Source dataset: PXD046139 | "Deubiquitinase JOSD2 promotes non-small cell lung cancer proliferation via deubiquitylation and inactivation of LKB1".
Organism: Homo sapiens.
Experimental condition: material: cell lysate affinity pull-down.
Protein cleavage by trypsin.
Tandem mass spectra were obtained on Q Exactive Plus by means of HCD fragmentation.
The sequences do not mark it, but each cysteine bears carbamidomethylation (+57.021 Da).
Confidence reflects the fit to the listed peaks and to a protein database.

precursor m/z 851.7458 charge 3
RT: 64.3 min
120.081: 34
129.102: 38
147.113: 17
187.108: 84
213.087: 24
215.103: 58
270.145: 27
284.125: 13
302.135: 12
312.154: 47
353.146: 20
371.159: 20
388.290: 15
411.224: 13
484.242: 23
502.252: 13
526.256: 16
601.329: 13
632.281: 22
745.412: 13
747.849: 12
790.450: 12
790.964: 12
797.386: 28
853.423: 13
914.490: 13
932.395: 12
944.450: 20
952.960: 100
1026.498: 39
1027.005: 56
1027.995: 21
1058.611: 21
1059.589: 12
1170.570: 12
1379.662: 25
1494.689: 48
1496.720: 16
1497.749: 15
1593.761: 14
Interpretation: DVSSLFPDVVN[Deamidated]CMQTDNLELKK
Probability correct: 85%
Calculated monoisotopic mass: 2552.2138 Da
Precursor mass error: +0.7 ppm
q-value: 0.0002
Protein: AP-2 complex subunit beta (AP2B1, P63010)
Residues: 46-67
Organism: Homo sapiens
Observed mass: 2552.216 Da
Interpreted peaks: 952.960 y16²⁺, 187.108 a2, 215.103 b2, 1027.005 y17²⁺ isotope, 1494.689 y12, 312.154 internal PDV, 1026.498 y17²⁺, 129.102 y1-H2O, 120.081 imm(F), 797.386 y13²⁺, 1379.662 y11, 213.087 internal PD, 484.242 b5-H2O, 371.159 b4-H2O, 944.450 y16-NH3²⁺, 147.113 y1, 388.290 y3, 1593.761 y13, 284.125 b3-H2O, 502.252 b5, 411.224 internal PDVV, 747.849 y12²⁺, 302.135 b3